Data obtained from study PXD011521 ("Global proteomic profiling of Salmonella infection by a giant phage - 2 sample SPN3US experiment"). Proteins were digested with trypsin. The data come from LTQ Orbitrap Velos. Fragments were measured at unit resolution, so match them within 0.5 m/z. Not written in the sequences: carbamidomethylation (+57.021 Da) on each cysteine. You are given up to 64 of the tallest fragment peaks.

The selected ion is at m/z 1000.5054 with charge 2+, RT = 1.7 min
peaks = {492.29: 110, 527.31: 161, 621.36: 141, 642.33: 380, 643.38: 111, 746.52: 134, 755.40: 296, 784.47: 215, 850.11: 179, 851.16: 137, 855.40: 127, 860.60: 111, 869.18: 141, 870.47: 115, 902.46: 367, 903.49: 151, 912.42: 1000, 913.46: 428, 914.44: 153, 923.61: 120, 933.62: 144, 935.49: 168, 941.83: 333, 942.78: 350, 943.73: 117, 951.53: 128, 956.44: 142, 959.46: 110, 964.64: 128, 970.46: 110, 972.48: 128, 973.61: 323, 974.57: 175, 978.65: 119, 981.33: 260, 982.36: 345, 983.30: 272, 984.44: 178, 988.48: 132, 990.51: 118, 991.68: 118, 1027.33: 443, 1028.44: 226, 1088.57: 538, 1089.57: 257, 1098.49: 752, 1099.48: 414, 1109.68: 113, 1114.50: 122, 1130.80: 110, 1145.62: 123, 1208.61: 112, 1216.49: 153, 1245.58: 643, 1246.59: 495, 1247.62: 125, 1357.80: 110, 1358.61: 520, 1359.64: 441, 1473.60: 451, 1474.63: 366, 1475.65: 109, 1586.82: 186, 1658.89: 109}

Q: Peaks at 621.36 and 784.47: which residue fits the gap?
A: The difference is 163.11, which corresponds to tyrosine (Y), residue mass 163.06.

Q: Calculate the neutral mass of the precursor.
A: That works out to 1998.996 Da: (m/z − 1.00728) × 2.

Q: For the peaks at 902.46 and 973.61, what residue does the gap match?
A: The observed gap, 71.15, agrees with the residue mass of alanine (A), 71.04.

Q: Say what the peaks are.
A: 492.29 is y4, 621.36 is y5, 784.47 is y6, 855.40 is y7, 912.42 is y8, 1027.33 is y9, 1098.49 is y10, 1245.58 is y11, 1358.61 is y12, 1473.60 is y13, 1586.82 is y14, 527.31 is b5, 642.33 is b6, 755.40 is b7, 902.46 is b8, 973.61 is b9, 1088.57 is b10, 1145.62 is b11, 1216.49 is b12, 956.44 is b9-NH3, 991.68 is prec-H2O^2, 643.38 is b6 isotope, 903.49 is b8 isotope, 913.46 is y8 isotope, 974.57 is b9 isotope, 1028.44 is y9 isotope, 1089.57 is b10 isotope, 1099.48 is y10 isotope, 1246.59 is y11 isotope, 1359.64 is y12 isotope, 1474.63 is y13 isotope

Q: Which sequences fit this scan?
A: KVDAIDLFADGAYELFGR - firm, 99%

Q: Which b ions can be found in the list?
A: b5, b6, b7, b8, b9, b10, b11 and b12.

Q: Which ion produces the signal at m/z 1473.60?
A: m/z: 1473.60 | Ion: y13 | Description: the last 13 residues (DLFADGAYELFGR), charge 1+

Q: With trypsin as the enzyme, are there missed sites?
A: 1 altogether: after K1.